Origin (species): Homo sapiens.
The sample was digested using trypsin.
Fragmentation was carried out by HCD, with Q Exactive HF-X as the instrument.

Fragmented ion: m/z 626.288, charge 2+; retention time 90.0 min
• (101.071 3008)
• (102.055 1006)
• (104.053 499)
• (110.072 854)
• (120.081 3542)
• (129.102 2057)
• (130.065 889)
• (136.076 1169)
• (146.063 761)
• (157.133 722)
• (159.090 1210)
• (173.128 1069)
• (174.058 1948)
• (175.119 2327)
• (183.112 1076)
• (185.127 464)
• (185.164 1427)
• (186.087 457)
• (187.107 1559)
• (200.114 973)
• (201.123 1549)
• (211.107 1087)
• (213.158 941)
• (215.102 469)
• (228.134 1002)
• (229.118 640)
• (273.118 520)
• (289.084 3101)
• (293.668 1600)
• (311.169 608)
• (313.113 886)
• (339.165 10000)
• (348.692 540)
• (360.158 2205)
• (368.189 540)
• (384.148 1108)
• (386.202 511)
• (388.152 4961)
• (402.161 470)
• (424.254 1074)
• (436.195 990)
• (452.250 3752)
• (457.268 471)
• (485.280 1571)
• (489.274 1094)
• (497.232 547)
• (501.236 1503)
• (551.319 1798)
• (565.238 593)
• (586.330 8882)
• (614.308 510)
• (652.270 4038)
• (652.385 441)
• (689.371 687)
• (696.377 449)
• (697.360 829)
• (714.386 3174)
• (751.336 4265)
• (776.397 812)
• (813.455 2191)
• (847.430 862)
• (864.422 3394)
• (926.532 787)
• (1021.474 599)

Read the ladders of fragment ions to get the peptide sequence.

The 2+ precursor ion, m/z 626.288, has neutral mass 1250.561 Da.

Series: y; read from: C-terminus; start: water plus a proton (19.018):
y1 175.119: +156.101 = R
y? 436.195: +261.076 = possibly M(+15.99) + N (order not shown)
y? 565.238: +129.043 = E
y? 652.270: +87.032 = S
y? 751.336: +99.066 = V
y? 864.422: +113.086 = L/I
The whole peptide (MH+) lies 387.15 above the last y ion, matching residues not identified by this step

b ions in order from the N-terminus, measured from a proton (1.007):
b1 174.058: +173.051 = M with the terminal +42.01
b2 289.084: +115.026 = D
b3 388.152: +99.068 = V
b4 501.236: +113.084 = L/I

Reading, N- to C-terminus: (+42.01)-MDVLVSE<261.076>R (unresolved stretches are given as masses). L is written for L/I.

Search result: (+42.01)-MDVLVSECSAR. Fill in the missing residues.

- CSA: calculated 261.078, observed 261.076
Total: 1250.564 Da calculated, 1250.561 Da from the precursor.

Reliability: near certain, 99%
Peak annotations: 388.152 is b3, 751.336 is y7, 652.270 is y6, 864.422 is y8, 289.084 is b2, 175.119 is y1, 360.158 is a3, 174.058 is b1, 501.236 is b4, 102.055 is imm. E, 436.195 is y4, 146.063 is a1, 565.238 is y5, 104.053 is imm. M